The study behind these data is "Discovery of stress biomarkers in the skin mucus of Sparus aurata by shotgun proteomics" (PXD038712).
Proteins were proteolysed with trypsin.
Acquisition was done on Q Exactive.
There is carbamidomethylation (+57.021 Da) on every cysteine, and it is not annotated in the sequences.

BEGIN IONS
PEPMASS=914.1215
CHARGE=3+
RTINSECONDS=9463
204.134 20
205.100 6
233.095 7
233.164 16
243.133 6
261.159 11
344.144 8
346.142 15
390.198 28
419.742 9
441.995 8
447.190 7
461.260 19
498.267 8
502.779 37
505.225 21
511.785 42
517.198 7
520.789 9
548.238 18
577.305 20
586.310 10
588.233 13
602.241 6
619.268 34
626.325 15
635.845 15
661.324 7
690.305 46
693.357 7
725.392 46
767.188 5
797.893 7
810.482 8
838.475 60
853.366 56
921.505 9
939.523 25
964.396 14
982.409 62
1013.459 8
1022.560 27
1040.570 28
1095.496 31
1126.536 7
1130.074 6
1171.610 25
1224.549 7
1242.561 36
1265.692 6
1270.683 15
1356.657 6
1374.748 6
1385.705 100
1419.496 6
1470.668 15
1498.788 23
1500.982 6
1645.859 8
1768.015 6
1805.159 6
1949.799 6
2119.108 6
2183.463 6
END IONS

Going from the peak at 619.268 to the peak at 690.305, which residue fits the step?
The spacing comes out at 71.037. That corresponds to alanine (A), residue mass 71.037.

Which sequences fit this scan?
(+42.01)-ARLDQVITTMVDIFLEYANDGEGK
Confidence in the match: 0.99

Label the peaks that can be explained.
[(204.134, "y2"), (205.100, "internal TM-28"), (233.095, "internal TM"), (233.164, "internal IF-28"), (243.133, "internal LE"), (261.159, "internal IF"), (346.142, "internal MVD"), (390.198, "y4"), (419.742, "b7(2+)"), (447.190, "internal TMVD"), (461.260, "b8-18(2+)"), (498.267, "b4"), (505.225, "y5"), (511.785, "b9-18(2+)"), (520.789, "b9(2+)"), (577.305, "b10-18(2+)"), (586.310, "b10(2+)"), (602.241, "y6-17"), (619.268, "y6"), (626.325, "b5"), (635.845, "b11(2+)"), (690.305, "y7"), (693.357, "b12(2+)"), (725.392, "b6"), (810.482, "a7"), (838.475, "b7"), (853.366, "y8"), (921.505, "b8-18"), (939.523, "b8"), (964.396, "y9-18"), (982.409, "y9"), (1022.560, "b9-18"), (1040.570, "b9"), (1095.496, "y10"), (1171.610, "b10"), (1224.549, "y11-18"), (1242.561, "y11"), (1270.683, "b11"), (1385.705, "b12"), (1470.668, "y13"), (1498.788, "b13"), (1645.859, "b14")]

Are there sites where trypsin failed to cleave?
The chain stayed uncut after R2, which makes 1.

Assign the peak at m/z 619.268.
At m/z 619.268 the ion is y6, which denotes the last 6 residues (NDGEGK), charge 1+.

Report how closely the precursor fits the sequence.
0.0 ppm, based on a calculated m/z of 914.1215.

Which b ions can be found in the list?
b4, b5, b6, b7, b8, b9, b10, b11, b12, b13 and b14.